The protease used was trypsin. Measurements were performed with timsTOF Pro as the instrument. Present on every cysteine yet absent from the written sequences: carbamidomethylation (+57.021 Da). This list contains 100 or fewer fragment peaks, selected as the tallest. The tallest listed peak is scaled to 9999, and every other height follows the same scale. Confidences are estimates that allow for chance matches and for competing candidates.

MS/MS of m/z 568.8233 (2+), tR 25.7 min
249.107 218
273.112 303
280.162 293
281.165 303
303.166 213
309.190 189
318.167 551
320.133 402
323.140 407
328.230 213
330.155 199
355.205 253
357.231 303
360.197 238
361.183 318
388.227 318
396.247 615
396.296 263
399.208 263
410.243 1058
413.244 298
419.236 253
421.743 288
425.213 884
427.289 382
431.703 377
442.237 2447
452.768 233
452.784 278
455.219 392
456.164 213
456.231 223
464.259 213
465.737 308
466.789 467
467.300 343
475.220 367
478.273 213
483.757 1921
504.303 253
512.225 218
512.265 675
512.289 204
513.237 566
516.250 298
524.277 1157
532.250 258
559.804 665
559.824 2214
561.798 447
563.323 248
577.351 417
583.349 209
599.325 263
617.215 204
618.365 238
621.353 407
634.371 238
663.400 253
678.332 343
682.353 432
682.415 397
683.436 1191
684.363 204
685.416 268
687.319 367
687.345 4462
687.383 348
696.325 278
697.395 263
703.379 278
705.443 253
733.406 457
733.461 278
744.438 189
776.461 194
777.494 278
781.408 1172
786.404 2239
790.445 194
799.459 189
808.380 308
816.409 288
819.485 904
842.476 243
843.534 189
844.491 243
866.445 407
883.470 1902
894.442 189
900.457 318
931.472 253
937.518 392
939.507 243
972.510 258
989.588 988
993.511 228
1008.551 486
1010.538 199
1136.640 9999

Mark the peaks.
[(318.167, "y3"), (410.243, "b9 2+"), (455.219, "y4"), (466.789, "b10 2+"), (559.824, "precursor-H2O 2+"), (682.353, "y7"), (682.415, "b8"), (781.408, "y8"), (819.485, "b9"), (937.518, "y10"), (989.588, "b11"), (1008.551, "y11"), (1136.640, "precursor")]

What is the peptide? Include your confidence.
KAGVVGLGHIGE
Confidence in the match: firm

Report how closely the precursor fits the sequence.
The calculated value is m/z 568.8248, and the resulting error is -2.6 ppm.

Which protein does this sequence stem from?
Gluconate 2-dehydrogenase (CCNA_02230, A0A0H3C9W1), residues 152 to 163.

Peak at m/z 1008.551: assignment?
That's y11 at m/z 1008.551, in other words the last 11 residues (AGVVGLGHIGE), charge 1+.